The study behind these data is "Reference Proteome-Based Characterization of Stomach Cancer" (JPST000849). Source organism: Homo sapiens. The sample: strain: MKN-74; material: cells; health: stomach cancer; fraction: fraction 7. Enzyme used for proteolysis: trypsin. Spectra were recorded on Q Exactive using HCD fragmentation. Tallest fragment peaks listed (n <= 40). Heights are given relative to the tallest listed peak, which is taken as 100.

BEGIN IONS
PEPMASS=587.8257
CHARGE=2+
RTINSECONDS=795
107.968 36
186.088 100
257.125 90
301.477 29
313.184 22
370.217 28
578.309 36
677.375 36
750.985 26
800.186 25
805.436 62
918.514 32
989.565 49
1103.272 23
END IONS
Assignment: GQALQVHAGSAK[+8.0142], 90%
Elemental formula: C43[13C]6H83N15[15N]2O16
Error: +1.9 ppm
Matched intensity: 77%
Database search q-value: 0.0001
Protein: Peroxisomal 2,4-dienoyl-CoA reductase [(3E)-enoyl-CoA-producing] (DECR2, Q9NUI1)
Species: Homo sapiens
Precursor neutral mass: 1173.637 Da
Order not fixed by the main ion series: G1-Q2, L4-Q5, H7-A8, G9-K12
Annotated peaks: b2 186.088, b3 257.125, int QAL 313.184, y4 370.217, y6 578.309, y7 677.375, b8 805.436, y9 918.514, y10 989.565